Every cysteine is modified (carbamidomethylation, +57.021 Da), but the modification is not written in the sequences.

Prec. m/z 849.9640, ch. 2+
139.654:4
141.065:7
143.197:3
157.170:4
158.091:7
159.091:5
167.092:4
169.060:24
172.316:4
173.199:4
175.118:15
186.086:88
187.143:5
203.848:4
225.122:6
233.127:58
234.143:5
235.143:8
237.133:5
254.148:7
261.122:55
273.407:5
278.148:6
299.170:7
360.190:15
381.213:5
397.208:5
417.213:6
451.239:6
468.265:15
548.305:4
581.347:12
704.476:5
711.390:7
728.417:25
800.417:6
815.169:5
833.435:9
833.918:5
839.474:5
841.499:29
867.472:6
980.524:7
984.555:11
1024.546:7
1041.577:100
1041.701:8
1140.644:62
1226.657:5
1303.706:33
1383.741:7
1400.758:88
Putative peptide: ANIPYVGE[+14.0157]LFLGHVR (good, 90%)
Modifications: methylation on E8
Cleavages seen: 11 of 14
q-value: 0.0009
Source protein: Amidophosphoribosyltransferase (Fjoh_1130, A5FKV7)
Order taken from the database: A1-N2, G12-V14
Peak identities: 175.118 y1; 468.265 y4; 581.347 y5; 728.417 y6; 841.499 y7; 984.555 y8; 1041.577 y9; 1140.644 y10; 1303.706 y11; 1400.758 y12; 186.086 b2; 299.170 b3; 451.239 y4-NH3; 711.390 y6-NH3; 1024.546 y9-NH3; 1383.741 y12-NH3; 169.060 b2-NH3; 158.091 a2; 233.127 int(PY-CO); 237.133 int(HV); 261.122 int(PY); 360.190 int(PYV); 417.213 int(PYVG)

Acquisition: The sample originates from Flavobacterium johnsoniae UW101. Experimental condition: strain: UW101; material: soluble fraction; extract: SDS-PAGE gel bands, trypsin digest. Proteins were subjected to digestion with trypsin. Spectrometer: Orbitrap Fusion Lumos.